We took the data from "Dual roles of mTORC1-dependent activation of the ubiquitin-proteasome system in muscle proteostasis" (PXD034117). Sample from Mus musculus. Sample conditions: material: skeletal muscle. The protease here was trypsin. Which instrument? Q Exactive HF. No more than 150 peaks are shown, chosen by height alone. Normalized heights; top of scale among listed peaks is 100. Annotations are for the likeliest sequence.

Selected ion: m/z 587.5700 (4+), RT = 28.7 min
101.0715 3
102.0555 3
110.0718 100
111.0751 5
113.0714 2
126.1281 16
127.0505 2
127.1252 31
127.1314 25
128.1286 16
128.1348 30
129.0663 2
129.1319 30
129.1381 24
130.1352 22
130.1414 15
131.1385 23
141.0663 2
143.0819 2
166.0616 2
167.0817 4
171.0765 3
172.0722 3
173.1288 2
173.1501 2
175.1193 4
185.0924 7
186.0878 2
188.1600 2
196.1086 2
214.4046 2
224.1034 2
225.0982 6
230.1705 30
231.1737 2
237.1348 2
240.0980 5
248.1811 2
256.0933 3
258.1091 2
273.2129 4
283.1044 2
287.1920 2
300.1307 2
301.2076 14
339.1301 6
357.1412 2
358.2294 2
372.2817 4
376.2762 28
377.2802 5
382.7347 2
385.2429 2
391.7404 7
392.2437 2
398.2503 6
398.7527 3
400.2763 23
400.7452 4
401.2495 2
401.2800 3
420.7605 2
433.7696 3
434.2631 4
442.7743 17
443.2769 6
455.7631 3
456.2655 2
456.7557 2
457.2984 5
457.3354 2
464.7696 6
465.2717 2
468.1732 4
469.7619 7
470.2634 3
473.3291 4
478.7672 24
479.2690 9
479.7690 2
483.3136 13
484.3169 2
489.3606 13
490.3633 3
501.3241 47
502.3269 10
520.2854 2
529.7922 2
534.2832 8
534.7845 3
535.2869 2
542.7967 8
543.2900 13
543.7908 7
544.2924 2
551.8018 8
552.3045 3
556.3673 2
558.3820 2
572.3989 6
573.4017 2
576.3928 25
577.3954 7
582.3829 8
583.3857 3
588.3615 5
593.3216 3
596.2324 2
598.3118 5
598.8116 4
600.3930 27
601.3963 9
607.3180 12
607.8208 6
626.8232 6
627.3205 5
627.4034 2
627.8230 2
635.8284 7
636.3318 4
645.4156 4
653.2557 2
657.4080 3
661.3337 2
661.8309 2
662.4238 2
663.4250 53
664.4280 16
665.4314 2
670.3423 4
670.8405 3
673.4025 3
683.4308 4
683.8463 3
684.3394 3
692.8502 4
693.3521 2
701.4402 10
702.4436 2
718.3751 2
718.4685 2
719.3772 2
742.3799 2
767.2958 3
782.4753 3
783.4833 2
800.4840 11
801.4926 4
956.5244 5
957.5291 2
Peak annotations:
* 376.2762 = y1
* 489.3606 = y2
* 576.3928 = y3
* 663.4250 = y4
* 800.4840 = y5
* 400.7452 = y5++
* 301.2076 = b1
* 400.2763 = b2
* 501.3241 = b3
* 600.3930 = b4
* 701.4402 = b5
* 558.3820 = y3-H2O
* 645.4156 = y4-H2O
* 782.4753 = y5-H2O
* 391.7404 = y5-H2O++
* 483.3136 = b3-H2O
* 582.3829 = b4-H2O
* 683.4308 = b5-H2O
* 956.5244 = b8-CH4SO
* 273.2129 = a1
* 372.2817 = a2
* 473.3291 = a3
* 572.3989 = a4
* 172.0722 = internal GN
* 186.0878 = internal QG
* 225.0982 = internal HS
* 237.1348 = internal VH
* 240.0980 = internal EQ-H2O
* 258.1091 = internal EQ
* 300.1307 = internal QGN
* 101.0715 = Imm-Q
* 102.0555 = Imm-E
* 110.0718 = Imm-H
* 230.1705 = intact tag
* 126.1281 = reporter
* 127.1252 = reporter
* 127.1314 = reporter
* 128.1286 = reporter
* 128.1348 = reporter
* 129.1319 = reporter
* 129.1381 = reporter
* 130.1352 = reporter
* 130.1414 = reporter
* 131.1385 = reporter
* 111.0751 = Imm-H 13C
* 231.1737 = intact tag 13C
* 377.2802 = y1 13C
* 392.2437 = y5-H2O++ 13C
* 401.2495 = y5++ 13C
* 401.2800 = b2 13C
* 484.3169 = b3-H2O 13C
* 490.3633 = y2 13C
* 502.3269 = b3 13C
* 573.4017 = a4 13C
* 577.3954 = y3 13C
* 583.3857 = b4-H2O 13C
* 601.3963 = b4 13C
* 664.4280 = y4 13C
* 665.4314 = y4 13C2
* 702.4436 = b5 13C
* 783.4833 = y5-H2O 13C
* 801.4926 = y5 13C
* 957.5291 = b8-CH4SO 13C
Assignment: [+229.1629]-AVTVTM[+15.9949]GDEQGNVHSSLK[+229.1629] (confidence 0.90)
Modified residues: a TMT 6/10/11-plex tag on the N-terminus, oxidation on M6 and a TMT 6/10/11-plex tag on K18
Elemental formula: C93[13C]8H169N25[15N]2O34S
Monoisotopic mass: 2346.2255 Da
Mass error: +10.8 ppm
Explained intensity: 70%
Backbone bonds with an ion: 10 of 17
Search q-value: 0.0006
Protein match: Ryanodine receptor 1 (Ryr1, E9PZQ0)
Observed mass: 2346.251 Da
Residues the ladder does not order: M6-V13